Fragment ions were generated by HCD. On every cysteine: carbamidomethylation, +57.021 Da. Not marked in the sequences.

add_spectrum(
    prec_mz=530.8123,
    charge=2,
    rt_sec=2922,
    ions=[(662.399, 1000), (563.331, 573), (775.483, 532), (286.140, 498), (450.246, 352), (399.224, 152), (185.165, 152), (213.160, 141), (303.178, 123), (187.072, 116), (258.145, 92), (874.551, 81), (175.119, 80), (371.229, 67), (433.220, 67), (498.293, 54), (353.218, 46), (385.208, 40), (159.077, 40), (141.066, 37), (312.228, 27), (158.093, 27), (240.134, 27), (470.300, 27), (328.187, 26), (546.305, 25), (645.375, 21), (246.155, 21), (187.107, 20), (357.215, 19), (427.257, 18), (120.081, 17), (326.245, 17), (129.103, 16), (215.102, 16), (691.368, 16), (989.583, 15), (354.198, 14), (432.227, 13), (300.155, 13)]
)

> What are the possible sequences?
ADVIVLFGAR
Estimated confidence: 0.99

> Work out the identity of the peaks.
imm(F): 120.081
y1-NH3: 158.093
a2: 159.077
y1: 175.119
internal-VI-CO: 185.165
b2: 187.072
internal-DV-CO: 187.107
internal-VI: 213.160
internal-DV: 215.102
y2: 246.155
a3: 258.145
b3: 286.140
y3: 303.178
internal-VIV: 312.228
internal-IVL: 326.245
internal-DVI: 328.187
a4: 371.229
b4: 399.224
internal-DVIV: 427.257
y4-NH3: 433.220
y4: 450.246
a5: 470.300
b5: 498.293
y5-NH3: 546.305
y5: 563.331
y6-NH3: 645.375
y6: 662.399
y7: 775.483
y8: 874.551
y9: 989.583